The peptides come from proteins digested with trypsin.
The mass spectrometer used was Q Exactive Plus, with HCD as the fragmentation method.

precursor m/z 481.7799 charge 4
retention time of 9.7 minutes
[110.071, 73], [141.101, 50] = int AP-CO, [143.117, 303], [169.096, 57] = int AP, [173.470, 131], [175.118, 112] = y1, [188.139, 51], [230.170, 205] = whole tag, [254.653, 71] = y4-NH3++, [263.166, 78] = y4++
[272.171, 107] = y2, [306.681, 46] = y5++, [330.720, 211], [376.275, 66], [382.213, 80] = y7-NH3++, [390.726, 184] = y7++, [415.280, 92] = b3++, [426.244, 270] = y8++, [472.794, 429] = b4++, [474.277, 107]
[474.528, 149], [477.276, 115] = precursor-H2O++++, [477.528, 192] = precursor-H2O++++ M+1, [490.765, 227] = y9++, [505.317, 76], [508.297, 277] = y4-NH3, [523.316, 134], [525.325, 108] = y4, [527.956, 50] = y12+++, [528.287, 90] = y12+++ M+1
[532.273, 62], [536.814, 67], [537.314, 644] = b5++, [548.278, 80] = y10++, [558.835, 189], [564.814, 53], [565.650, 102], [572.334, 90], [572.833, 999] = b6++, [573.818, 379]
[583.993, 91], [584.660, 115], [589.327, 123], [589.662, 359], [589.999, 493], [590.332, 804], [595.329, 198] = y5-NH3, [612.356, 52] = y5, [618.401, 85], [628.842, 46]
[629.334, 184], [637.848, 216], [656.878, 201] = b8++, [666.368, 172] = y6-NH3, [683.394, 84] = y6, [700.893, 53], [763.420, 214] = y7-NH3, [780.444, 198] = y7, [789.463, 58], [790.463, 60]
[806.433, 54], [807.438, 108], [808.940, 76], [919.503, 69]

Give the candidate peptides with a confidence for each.
[+229.1629]-LK[+229.1629]EDEAPASPRPR
How sure: almost certain

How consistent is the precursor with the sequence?
Calc. m/z 481.7809, error -2.0 ppm.

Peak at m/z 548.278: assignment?
The ion observed at m/z 548.278 is y10++. It represents the last 10 residues (DEAPASPRPR), charge 2+.

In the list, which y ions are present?
y1, y2, y4, y5, y6, y7, y8, y9, y10 and y12.

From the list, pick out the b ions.
b3, b4, b5, b6 and b8.